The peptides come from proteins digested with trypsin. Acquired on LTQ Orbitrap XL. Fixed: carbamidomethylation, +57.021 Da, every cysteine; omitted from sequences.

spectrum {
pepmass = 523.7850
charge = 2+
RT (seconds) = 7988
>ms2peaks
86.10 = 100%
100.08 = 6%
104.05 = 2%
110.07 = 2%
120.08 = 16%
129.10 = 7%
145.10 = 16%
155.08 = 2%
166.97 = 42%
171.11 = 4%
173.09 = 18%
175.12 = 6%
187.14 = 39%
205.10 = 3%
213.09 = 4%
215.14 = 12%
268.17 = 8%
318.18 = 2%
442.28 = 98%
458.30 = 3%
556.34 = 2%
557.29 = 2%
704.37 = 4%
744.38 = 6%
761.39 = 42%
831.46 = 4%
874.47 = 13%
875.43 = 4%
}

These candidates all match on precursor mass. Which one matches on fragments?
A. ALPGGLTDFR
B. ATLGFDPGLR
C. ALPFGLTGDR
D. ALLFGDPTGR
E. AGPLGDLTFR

B = ATLGFDPGLR. The matched b and y ions number 1 for A, 6 for B, 1 for C, 1 for D and 1 for E.

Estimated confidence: firm
Assignments: 175.12 [y1] | 442.28 [y4] | 704.37 [y6] | 761.39 [y7] | 874.47 [y8] | 173.09 [b2] | 155.08 [b2-H2O] | 268.17 [b3-H2O] | 145.10 [a2] | 171.11 [internal LG] | 187.14 [internal TL-CO] | 205.10 [internal GF] | 213.09 [internal DP] | 215.14 [internal TL] | 318.18 [internal LGF] | 86.10 [Imm-L/I] | 120.08 [Imm-F]